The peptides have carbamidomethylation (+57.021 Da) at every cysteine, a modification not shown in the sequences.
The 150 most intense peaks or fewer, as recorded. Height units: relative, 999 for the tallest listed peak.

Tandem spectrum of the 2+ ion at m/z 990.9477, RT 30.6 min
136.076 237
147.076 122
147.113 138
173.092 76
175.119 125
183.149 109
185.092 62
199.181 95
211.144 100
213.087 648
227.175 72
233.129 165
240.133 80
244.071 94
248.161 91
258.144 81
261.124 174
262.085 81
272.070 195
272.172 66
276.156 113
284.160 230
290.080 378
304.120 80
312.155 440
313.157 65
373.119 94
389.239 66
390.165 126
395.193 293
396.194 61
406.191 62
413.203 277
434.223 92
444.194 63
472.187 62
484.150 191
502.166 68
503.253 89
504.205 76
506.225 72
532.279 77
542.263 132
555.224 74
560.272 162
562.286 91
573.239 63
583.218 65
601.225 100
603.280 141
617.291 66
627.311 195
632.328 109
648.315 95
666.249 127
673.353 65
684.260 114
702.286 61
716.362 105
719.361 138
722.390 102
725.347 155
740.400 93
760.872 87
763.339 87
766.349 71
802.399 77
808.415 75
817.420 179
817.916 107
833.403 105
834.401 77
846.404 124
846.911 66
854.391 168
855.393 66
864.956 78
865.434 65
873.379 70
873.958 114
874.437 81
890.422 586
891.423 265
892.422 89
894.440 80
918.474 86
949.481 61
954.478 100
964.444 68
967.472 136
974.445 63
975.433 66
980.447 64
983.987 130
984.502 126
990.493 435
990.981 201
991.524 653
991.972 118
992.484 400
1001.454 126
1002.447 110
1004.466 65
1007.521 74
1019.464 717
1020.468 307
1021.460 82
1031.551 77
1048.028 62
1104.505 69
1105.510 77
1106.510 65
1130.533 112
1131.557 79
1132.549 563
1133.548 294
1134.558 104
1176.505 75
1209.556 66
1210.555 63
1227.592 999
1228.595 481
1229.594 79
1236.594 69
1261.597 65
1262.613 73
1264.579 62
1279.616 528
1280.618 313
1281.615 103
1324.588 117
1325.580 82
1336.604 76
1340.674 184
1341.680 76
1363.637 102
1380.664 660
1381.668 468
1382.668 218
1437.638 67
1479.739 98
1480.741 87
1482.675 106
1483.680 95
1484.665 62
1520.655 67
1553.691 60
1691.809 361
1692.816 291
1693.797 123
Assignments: y(1) +K (147.11), y(2) +E (276.16), y(3) +I (389.24), y(5) +NE (632.33), y(6) +S (719.36), y(7) +N (833.40), y(8) +G (890.42), y(9) +E (1019.46), y(10) +I (1132.55), y(11) +F (1279.62), y(12) +T (1380.66), y(13) +V (1479.74), y(15) +PD (1691.81), y(15)^2+ (846.40), b(2) +EC (290.08), b(4) +PD (502.17), b(5) +V (601.23), b(6) +T (702.29), y(2)-H2O (258.14), y(9)-H2O (1001.45), y(11)-H2O (1261.60), y(12)-NH3 (1363.64), b(2)-H2O (272.07), b(4)-H2O (484.15), b(5)-H2O (583.22), b(6)-H2O (684.26), a(2) (262.09), int. PDV (312.16), int. CPD (373.12), int. PDVT (413.20), int. CPDV (472.19), int. PDVTF (560.27), int. PDVTFI (673.35), int. PDV iso1 (313.16), y(7) iso1 (834.40), y(15)^2+ iso1 (846.91), y(8) iso1 (891.42), y(8) iso2 (892.42), y(9) iso1 (1020.47), y(10) iso1 (1133.55), y(10) iso2 (1134.56), y(11) iso1 (1280.62), y(11) iso2 (1281.62), y(12) iso1 (1381.67), y(12) iso2 (1382.67), y(13) iso1 (1480.74), y(15) iso1 (1692.82)
Putative IDs: {"ECPDVTFIEGNSNEIEK": 0.99}
Calculated mass: 1979.8782 Da | Precursor mass error: +1.3 ppm | Backbone bonds with an ion: 13 of 16

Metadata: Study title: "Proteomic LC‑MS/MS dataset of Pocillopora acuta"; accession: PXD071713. This one is from Pocillopora acuta. The sample: material: whole larvae (pool of 10); time: stage 4 settler. Proteolytic enzyme: trypsin. Instrument used: Q Exactive HF. Fragmentation used: HCD.